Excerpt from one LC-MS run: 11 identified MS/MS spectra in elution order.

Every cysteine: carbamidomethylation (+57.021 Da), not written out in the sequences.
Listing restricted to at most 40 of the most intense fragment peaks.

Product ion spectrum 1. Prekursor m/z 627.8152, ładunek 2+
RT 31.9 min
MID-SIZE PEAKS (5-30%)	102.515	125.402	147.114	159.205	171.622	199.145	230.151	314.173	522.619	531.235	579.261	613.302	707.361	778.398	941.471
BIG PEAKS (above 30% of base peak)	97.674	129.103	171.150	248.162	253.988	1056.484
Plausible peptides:
#1 VVDYAKDTDTK	0.99
Formula: C54H87N13O21
Marked peaks: 147.114: y1 | 248.162: y2 | 579.261: y5 | 707.361: y6 | 778.398: y7 | 941.471: y8 | 1056.484: y9 | 199.145: b2 | 314.173: b3 | 129.103: y1-H2O | 230.151: y2-H2O | 171.150: a2

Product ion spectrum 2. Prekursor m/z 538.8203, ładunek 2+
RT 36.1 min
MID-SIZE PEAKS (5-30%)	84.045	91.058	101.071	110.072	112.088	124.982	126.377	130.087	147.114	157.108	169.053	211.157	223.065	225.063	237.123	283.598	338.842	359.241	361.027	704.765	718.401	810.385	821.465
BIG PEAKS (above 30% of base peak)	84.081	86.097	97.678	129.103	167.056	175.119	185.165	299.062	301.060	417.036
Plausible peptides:
#1 RVPIHDAIR	0.90
Formula: C47H81N17O12
Marked peaks: 175.119: y1 | 359.241: y3 | 821.465: y7 | 718.401: b6 | 157.108: y1-H2O | 86.097: imm. L/I | 110.072: imm. H | 112.088: imm. R-NH3

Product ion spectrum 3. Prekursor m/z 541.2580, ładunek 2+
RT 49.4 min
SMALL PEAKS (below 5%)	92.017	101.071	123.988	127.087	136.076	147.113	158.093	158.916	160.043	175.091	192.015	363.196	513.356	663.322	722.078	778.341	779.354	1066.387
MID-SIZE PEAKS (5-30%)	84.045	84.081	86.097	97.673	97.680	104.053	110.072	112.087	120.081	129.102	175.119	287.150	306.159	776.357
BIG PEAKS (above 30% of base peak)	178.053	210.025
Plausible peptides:
#1 FRDEVEMR	0.98
Formula: C45H72N14O15S
Marked peaks: 175.119: y1 | 306.159: y2 | 778.341: y6 | 776.357: b6 | 158.093: y1-NH3 | 287.150: b2-NH3 | 84.045: imm. E-H2O | 104.053: imm. M | 112.087: imm. R-NH3 | 120.081: imm. F

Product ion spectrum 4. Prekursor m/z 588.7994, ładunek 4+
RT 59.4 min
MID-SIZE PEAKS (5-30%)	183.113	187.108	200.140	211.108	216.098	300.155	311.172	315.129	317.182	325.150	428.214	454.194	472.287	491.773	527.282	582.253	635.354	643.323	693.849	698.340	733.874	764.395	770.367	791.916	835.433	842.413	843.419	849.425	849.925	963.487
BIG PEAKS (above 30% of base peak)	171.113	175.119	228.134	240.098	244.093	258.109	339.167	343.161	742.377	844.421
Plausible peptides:
#1 GLEQVQDVPTSTDRKPTGMHR	0.99
Formula: C97H162N32O34S
Marked peaks: 175.119: y1 | 698.340: y6 | 491.773: y8 2+ | 643.323: y11 2+ | 693.849: y12 2+ | 742.377: y13 2+ | 791.916: y14 2+ | 849.425: y15 2+ | 171.113: b2 | 300.155: b3 | 428.214: b4 | 527.282: b5 | 770.367: b7 | 200.140: int(QV-CO) | 228.134: int(QV) | 240.098: int(EQ-H2O) | 244.093: int(QD) | 258.109: int(EQ) | 343.161: int(VQD) | 849.925: y15 2+ isotope
Another precursor seems to contribute: SQQAEYPSLR/2 at m/z 589.79, with 216.098: b2 | 472.287: y4 | 635.354: y5 | 764.395: y6 | 835.433: y7 | 963.487: y8

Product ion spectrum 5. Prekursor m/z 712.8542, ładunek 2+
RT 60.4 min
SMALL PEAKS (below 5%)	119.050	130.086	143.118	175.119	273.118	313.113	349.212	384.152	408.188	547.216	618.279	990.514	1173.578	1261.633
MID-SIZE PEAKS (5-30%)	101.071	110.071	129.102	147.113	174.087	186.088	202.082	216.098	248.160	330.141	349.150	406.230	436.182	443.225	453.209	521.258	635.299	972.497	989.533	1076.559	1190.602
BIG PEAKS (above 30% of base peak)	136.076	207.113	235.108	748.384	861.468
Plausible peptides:
#1 YANSQILNDGTTK	0.99
Formula: C60H97N17O23
Marked peaks: 147.113: y1 | 248.160: y2 | 349.212: y3 | 406.230: y4 | 521.258: y5 | 635.299: y6 | 748.384: y7 | 861.468: y8 | 989.533: y9 | 1076.559: y10 | 1190.602: y11 | 1261.633: y12 | 235.108: b2 | 349.150: b3 | 436.182: b4 | 129.102: y1-H2O | 130.086: y1-NH3 | 618.279: y6-NH3 | 972.497: y9-NH3 | 1173.578: y11-NH3 | 547.216: b5-NH3 | 207.113: a2 | 408.188: a4 | 174.087: int(NS-CO) | 186.088: int(AN) | 202.082: int(NS) | 216.098: int(SQ) | 273.118: int(ANS) | 330.141: int(NSQ) | 443.225: int(NSQI) | 101.071: imm. Q | 136.076: imm. Y

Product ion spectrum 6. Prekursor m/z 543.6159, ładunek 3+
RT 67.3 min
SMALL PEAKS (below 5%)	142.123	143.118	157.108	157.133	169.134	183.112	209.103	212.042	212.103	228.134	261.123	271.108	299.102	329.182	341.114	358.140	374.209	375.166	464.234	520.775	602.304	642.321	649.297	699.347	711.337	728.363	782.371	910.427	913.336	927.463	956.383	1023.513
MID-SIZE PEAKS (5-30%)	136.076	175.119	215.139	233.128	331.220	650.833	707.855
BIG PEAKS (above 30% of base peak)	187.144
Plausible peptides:
#1 TLNPYLQAHMERR	0.99
Formula: C70H113N23O20S
Marked peaks: 175.119: y1 | 331.220: y2 | 728.363: y5 | 927.463: y7 | 464.234: y7 2+ | 520.775: y8 2+ | 602.304: y9 2+ | 650.833: y10 2+ | 707.855: y11 2+ | 215.139: b2 | 329.182: b3 | 157.108: y1-H2O | 711.337: y5-NH3 | 782.371: y6-NH3 | 910.427: y7-NH3 | 1023.513: y8-NH3 | 642.321: y10-NH3 2+ | 699.347: y11-NH3 2+ | 187.144: a2 | 209.103: int(AH) | 212.103: int(NP) | 228.134: int(LN) | 233.128: int(PY-CO) | 261.123: int(PY) | 374.209: int(PYL) | 375.166: int(NPY) | 136.076: imm. Y

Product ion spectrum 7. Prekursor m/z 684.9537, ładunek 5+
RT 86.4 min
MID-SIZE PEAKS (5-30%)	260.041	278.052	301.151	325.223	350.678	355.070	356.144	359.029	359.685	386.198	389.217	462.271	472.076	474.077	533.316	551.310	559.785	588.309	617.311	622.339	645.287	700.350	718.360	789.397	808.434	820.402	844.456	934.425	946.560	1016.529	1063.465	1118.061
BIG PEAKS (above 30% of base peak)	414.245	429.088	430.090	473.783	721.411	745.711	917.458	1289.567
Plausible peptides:
#1 VAPPPPPMTAQVPEETYATRPEDPKVAHPAAR	0.90
Formula: C152H238N42O46S
Marked peaks: 414.245: y4 | 551.310: y5 | 622.339: y6 | 721.411: y7 | 946.560: y9 | 473.783: y9 2+ | 808.434: y15 2+ | 1118.061: y20 2+ | 745.711: y20 3+ | 462.271: b5 | 301.151: int(TAQ) | 325.223: int(PKV) | 356.144: int(PEE) | 389.217: int(PPPP) | 533.316: int(PKVAH) | 617.311: int(PPPPPM)

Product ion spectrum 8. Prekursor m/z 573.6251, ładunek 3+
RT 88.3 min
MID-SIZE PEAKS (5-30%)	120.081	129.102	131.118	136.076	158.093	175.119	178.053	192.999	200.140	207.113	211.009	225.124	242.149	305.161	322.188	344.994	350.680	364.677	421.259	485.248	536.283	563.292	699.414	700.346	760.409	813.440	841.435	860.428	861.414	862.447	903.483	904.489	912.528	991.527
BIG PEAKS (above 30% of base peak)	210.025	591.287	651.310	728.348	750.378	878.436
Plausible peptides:
#1 AARYEHIQVDDVFR	0.99
Formula: C76H115N23O23
Marked peaks: 175.119: y1 | 322.188: y2 | 421.259: y3 | 536.283: y4 | 651.310: y5 | 750.378: y6 | 878.436: y7 | 991.527: y8 | 591.287: b5 | 728.348: b6 | 364.677: b6 2+ | 841.435: b7 | 485.248: b8 2+ | 158.093: y1-NH3 | 305.161: y2-NH3 | 860.428: y7-H2O | 861.414: y7-NH3 | 563.292: a5 | 813.440: a7 | 242.149: int(IQ) | 120.081: imm. F | 136.076: imm. Y

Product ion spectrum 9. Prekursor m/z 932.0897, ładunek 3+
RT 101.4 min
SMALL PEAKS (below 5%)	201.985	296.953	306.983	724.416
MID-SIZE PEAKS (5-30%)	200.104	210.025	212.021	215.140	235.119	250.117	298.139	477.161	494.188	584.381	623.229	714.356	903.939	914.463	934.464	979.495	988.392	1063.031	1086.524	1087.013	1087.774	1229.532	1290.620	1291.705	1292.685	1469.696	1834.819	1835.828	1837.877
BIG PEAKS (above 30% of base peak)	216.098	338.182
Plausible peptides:
#1 TNYDEPHMYTDFEETKAIRDYR	0.90
Formula: C122H176N32O42S
Marked peaks: 338.182: y2 | 903.939: y14 2+ | 1086.524: y17 2+ | 216.098: b2 | 494.188: b4 | 623.229: b5 | 988.392: b8 | 477.161: b4-NH3 | 235.119: int(PH)

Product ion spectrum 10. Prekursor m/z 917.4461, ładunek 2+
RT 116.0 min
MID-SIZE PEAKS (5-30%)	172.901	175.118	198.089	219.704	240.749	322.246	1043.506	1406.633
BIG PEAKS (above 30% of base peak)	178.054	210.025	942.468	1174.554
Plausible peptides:
#1 GSALVTMMTPEGADNAIR	0.90
Formula: C75H128N22O27S2
Marked peaks: 175.118: y1 | 942.468: y9 | 1043.506: y10 | 1174.554: y11 | 1406.633: y13 | 198.089: b3-H2O

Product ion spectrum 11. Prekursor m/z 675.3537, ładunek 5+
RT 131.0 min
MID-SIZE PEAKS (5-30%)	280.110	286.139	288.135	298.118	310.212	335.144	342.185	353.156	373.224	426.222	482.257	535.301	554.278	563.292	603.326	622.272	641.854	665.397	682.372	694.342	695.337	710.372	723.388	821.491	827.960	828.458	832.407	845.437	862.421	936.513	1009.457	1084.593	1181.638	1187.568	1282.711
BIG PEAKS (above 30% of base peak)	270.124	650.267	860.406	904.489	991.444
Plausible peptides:
#1 EWSQHPLMPVLGDVEPKFPLNLYKQNHR	0.90
Formula: C155H234N42O41S
Marked peaks: 426.222: y3 | 554.278: y4 | 682.372: y5 | 845.437: y6 | 1282.711: y10 | 641.854: y10 2+ | 827.960: y13 2+ | 1084.593: y18 2+ | 723.388: y18 3+ | 1009.457: b8 | 298.118: b2-H2O | 650.267: b5-H2O | 860.406: b7-H2O | 991.444: b8-H2O | 1187.568: b10-H2O | 288.135: a2 | 286.139: int(LGD) | 310.212: int(PVL) | 335.144: int(SQH-H2O) | 342.185: int(PLM) | 353.156: int(SQH) | 373.224: int(PKF) | 482.257: int(PVLGD) | 828.458: y13 2+ isotope

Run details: The study covers Leishmania tarentolae and Trypanosoma cruzi cruzi. The digest was prepared with trypsin. Spectra were recorded on Q Exactive using HCD fragmentation.